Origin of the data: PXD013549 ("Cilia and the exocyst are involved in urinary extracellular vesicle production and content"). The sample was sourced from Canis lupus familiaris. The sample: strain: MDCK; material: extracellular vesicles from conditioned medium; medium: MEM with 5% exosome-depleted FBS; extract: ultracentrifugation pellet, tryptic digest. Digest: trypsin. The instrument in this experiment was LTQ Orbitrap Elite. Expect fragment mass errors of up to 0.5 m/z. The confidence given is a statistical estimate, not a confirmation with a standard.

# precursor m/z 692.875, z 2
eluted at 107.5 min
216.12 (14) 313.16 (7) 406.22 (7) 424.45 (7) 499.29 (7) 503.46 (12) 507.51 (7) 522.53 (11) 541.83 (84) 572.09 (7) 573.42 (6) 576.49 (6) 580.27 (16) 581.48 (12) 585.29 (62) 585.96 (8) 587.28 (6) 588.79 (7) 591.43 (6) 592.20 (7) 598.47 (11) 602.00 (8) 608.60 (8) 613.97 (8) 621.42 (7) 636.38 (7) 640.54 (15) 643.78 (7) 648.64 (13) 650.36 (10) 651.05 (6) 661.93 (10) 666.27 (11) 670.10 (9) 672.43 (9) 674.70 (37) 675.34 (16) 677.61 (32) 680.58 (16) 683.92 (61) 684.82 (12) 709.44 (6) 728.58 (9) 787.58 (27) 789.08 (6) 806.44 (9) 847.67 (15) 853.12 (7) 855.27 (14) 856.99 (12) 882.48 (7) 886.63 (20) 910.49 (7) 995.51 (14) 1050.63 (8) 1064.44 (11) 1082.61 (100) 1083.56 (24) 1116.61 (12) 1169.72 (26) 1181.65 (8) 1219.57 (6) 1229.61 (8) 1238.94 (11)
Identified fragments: 216.12 [b2], 499.29 [b5], 503.46 [y4], 541.83 [y9++], 576.49 [y10-H2O++], 580.27 [b6-H2O], 585.29 [y10++], 598.47 [b6], 640.54 [y5], 683.92 [prec-H2O++], 728.58 [b7-NH3], 787.58 [y6], 882.48 [b8], 886.63 [y7], 995.51 [b9], 1082.61 [y9], 1083.56 [y9 M+1], 1169.72 [y10], 1181.65 [b10], 1238.94 [b11]
Putative peptide: NTSPVVFHLWGK
Posterior probability: 99%
Other contenders: none in contention
Elemental formula: C66H97N17O16
Theoretical neutral mass: 1383.7299 Da